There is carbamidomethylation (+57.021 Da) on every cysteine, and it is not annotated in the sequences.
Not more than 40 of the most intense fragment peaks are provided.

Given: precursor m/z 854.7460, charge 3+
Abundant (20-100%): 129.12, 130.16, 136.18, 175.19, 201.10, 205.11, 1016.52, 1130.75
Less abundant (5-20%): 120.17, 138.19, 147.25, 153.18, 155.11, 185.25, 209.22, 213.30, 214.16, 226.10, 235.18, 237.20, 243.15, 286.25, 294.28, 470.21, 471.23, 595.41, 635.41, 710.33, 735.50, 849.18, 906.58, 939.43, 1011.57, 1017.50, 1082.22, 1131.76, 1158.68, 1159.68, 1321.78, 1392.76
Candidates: {"FGVPMGYGGPHAAYFATKDEYKR": "fairly high"}
Modifications: none
Molecular formula: C119H168N30O32S
Theoretical neutral mass: 2561.2162 Da
Explained intensity: 25%
Cleavages seen: 6 of 22
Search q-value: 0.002
Source protein: Glycine dehydrogenase (decarboxylating) (gcvP, A0A444VWM7)
Marked peaks: 120.17 [imm F]; 136.18 [imm Y]; 175.19 [y1]; 205.11 [b2]; 286.25 [b3-H2O or y2-NH3]; 470.21 [y7 2+]; 595.41 [y4]; 710.33 [y5]; 939.43 [y7]; 1130.75 [b21 2+]

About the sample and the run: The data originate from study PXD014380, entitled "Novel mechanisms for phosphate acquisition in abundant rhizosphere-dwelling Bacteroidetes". Source species: Flavobacterium sp. 316. Recorded for this sample: strain: DSM2064 (UW101); treatment: phosphate replete; dose: 1.4 mM KH2PO4; medium: Minimal A medium with glucose. The digestion used trypsin. The mass spectrometer used for acquisition was Orbitrap Fusion ETD. Fragments were measured at unit resolution, so match them within 0.5 m/z.